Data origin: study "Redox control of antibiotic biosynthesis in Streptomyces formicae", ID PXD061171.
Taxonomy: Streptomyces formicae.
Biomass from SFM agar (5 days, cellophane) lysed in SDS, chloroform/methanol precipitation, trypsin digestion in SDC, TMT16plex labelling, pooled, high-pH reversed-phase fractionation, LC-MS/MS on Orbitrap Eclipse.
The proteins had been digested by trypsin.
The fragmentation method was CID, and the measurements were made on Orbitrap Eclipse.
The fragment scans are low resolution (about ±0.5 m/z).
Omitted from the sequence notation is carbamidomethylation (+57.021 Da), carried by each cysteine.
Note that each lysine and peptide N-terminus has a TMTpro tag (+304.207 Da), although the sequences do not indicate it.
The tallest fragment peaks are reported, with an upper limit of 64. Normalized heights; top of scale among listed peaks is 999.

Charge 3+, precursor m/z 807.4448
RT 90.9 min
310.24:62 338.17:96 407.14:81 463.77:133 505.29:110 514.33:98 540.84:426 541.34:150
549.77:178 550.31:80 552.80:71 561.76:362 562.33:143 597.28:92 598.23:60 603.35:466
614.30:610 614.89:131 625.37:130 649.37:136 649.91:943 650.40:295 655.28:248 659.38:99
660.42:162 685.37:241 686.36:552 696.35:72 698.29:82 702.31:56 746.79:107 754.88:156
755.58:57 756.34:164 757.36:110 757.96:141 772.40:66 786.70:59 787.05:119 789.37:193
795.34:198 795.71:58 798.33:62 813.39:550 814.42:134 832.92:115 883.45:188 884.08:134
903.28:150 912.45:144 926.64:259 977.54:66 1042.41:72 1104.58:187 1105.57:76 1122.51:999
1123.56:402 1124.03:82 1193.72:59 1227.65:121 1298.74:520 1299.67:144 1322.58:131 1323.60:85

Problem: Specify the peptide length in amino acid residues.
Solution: 20 residues in total.

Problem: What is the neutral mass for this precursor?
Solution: 2419.313 Da, i.e. (m/z − 1.00728) × 3.

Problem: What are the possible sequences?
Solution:
1. QAVPLITAEAPLVGTGMEYR	0.99

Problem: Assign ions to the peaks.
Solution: 338.17: y2, 514.33: b7++, 552.80: y10-H2O++, 561.76: y10++, 597.28: y11++, 603.35: b3, 649.91: b10++, 655.28: y5, 698.29: b11++, 754.88: b12++, 756.34: y6, 813.39: y7, 814.42: y7 isotope, 832.92: b14++, 883.45: b15++, 912.45: y8, 926.64: b6, 977.54: b17++, 1042.41: b18++, 1104.58: y10-H2O, 1122.51: y10, 1193.72: y11, 1227.65: b9, 1298.74: b10, 1299.67: b10 isotope, 1322.58: y12, 1323.60: y12 isotope

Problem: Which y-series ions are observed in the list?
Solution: y2, y5, y6, y7, y8, y10, y11 and y12.

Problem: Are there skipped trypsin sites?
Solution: Zero.